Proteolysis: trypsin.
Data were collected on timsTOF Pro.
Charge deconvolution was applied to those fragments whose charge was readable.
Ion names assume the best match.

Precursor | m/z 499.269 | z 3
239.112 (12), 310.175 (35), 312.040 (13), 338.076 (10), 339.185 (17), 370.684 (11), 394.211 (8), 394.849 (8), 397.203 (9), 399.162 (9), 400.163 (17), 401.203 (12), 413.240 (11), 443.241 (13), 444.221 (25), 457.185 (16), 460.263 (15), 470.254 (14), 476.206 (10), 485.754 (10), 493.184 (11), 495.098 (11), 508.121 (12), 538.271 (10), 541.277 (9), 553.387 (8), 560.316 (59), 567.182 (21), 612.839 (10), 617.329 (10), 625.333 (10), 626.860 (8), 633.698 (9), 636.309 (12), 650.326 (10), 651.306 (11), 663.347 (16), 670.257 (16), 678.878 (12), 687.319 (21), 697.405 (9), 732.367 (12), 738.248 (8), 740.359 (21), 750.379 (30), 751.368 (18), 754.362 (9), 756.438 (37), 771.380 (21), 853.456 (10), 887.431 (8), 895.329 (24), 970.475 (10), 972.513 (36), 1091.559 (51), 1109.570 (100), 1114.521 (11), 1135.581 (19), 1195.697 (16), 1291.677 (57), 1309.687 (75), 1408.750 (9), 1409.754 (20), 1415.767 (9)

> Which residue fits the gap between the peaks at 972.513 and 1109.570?
The peaks are 137.057 apart, matching histidine (H) with residue mass 137.059.

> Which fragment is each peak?
1109.570: y9
1309.687: y11
560.316: y4
1291.677: y11-H2O
1091.559: y9-H2O
756.438: y6
972.513: y8
310.175: y2
740.359: b7
470.254: y12³⁺
239.112: int HT
370.684: b7²⁺
625.333: b6
853.456: y7-H2O
1408.750: y12

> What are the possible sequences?
#1 SVSIHTDPVHIYK (0.99)